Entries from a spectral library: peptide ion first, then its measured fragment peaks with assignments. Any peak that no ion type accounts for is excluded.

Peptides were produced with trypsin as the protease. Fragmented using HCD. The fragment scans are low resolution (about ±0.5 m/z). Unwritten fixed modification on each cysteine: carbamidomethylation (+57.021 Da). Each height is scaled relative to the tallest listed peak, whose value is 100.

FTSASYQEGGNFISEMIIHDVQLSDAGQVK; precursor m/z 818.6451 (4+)
147.07 28 y1
221.15 64 a2
229.14 27 y2-NH3
231.19 24 b2-H2O
246.13 43 y2
249.08 42 b2
318.19 28 b3-H2O
389.23 24 b4-H2O
431.21 54 y4
466.22 29 a5
502.32 51 y5
617.32 61 y6
704.41 100 y7
705.42 50 y7 M+1
827.51 35 y15++
935.55 55 y17++
945.57 31 y9
992.08 23 y18++
1044.64 58 y10
1045.58 24 y10 M+1
1159.65 52 y11
1160.75 42 y11 M+1
1296.80 53 y12
1297.84 34 y12 M+1
1409.84 34 y13
Estimated confidence: 99%